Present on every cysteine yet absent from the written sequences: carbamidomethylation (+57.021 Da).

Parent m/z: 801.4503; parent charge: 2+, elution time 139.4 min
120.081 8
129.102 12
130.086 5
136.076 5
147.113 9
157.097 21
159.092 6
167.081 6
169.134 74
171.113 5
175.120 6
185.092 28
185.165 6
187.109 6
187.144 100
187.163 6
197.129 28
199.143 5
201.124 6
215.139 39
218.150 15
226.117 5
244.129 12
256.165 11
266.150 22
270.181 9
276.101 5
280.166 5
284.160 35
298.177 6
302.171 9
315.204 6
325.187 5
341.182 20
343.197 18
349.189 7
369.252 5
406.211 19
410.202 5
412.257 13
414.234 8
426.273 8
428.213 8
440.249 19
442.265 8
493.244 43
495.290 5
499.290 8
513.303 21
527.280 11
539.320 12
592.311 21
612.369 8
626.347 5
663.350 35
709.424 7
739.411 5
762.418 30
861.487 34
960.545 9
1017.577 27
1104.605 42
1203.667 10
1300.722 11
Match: TLSPVSGVVVAVSGMAK
ID confidence: 0.99
Competing matches: -
Elemental formula: C70H124N18O22S; Mass error: +0.1 ppm; Intensity explained: 74%; Protein match: Anaerobic C4-dicarboxylate transporter (dcuC, B4ESZ1); Species: Proteus mirabilis; Residues whose order the peaks leave open: T1-L2
What each peak is: 129.102 is y1-H2O, 130.086 is y1-NH3, 147.113 is y1, 157.097 is int. GV, 167.081 is int. SP-H2O, 171.113 is int. VA, 185.092 is int. SP, 187.109 is int. VS, 187.144 is a2, 197.129 is b2-H2O, 199.143 is int. VV, 201.124 is y2-NH3, 215.139 is b2, 218.150 is y2, 226.117 is int. VSG-H2O, 244.129 is int. VSG, 256.165 is int. GVV, 270.181 is int. VVA, 276.101 is int. SGM, 280.166 is int. LSP-H2O, 284.160 is b3-H2O, 298.177 is int. LSP, 302.171 is b3, 341.182 is int. PVSG, 343.197 is int. VSGV, 349.189 is y3, 369.252 is int. VVVA, 406.211 is y4, 440.249 is int. PVSGV, 493.244 is y5, 539.320 is int. PVSGVV, 592.311 is y6, 663.350 is y7, 762.418 is y8, 861.487 is y9, 960.545 is y10, 1017.577 is y11, 1104.605 is y12, 1203.667 is y13, 1300.722 is y14

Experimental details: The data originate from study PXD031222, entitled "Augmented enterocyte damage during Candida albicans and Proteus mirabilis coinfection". Species listed for the study: Candida albicans and Proteus mirabilis HI4320. Proteins were digested with trypsin. The peptides were measured on Q Exactive HF.